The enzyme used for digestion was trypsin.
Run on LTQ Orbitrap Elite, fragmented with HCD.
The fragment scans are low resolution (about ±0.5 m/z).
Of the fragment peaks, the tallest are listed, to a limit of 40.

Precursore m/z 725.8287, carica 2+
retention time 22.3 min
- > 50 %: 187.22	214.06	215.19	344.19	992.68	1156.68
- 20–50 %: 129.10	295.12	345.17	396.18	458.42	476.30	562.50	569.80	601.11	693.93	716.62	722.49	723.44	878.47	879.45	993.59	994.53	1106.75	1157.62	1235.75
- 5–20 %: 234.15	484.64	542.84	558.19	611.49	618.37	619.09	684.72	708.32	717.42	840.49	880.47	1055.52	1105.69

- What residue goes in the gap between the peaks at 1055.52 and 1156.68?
  The step is 101.16; threonine (T) has residue mass 101.05 and matches it.

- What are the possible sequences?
  FM[Oxidation]TSQDYSQLSK
Est. probability: 0.99

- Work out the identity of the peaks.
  [(129.10, "y1-H2O"), (234.15, "y2"), (295.12, "b2"), (396.18, "b3"), (458.42, "y4-NH3"), (562.50, "y5"), (611.49, "b5"), (708.32, "b6-H2O"), (716.62, "prec-H2O^2+"), (840.49, "y7"), (1055.52, "y9"), (1156.68, "y10"), (1157.62, "y10 isotope")]